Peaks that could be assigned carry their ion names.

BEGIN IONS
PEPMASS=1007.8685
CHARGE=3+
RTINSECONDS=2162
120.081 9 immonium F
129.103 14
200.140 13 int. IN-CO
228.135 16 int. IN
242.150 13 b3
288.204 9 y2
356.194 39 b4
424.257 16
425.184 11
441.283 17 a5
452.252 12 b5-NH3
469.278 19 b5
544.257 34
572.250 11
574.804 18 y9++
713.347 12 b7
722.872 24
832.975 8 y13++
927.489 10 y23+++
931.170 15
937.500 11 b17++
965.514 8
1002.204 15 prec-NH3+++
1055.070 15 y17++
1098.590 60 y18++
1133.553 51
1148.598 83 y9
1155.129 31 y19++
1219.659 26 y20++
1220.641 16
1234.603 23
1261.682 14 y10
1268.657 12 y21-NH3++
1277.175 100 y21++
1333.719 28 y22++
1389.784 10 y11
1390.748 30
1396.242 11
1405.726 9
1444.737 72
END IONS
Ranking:
* AGINIDEISSLEDFKKIPFTEKEELR (confidence 90%)
Monoisotopic mass: 3020.5706 Da
Precursor error: +4.3 ppm
Bond coverage: 12 of 25
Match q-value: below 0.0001
Protein match: Coenzyme F390 synthetase (MMP0314, Q6M0F7)
Residues: 48-73
Organism: Methanococcus maripaludis
Probable second peptide in the scan: FFGGYPITPSTEIAEGMAK, charge 2, m/z 1008.50; its peaks: 572.250 [b5]; 1133.553 [y11]; 1234.603 [y12]; 1444.737 [y14]

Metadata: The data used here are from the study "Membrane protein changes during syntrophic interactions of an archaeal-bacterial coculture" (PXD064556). The study's record names Nitratidesulfovibrio vulgaris str. Hildenborough and Methanococcus maripaludis S2. The sample: treatment: monoculture; material: whole cells; medium: CCMA medium, anaerobic, 37 °C; time: stationary phase. The enzyme used for digestion was trypsin. Spectra were acquired by HCD fragmentation; the instrument was Orbitrap Exploris 480.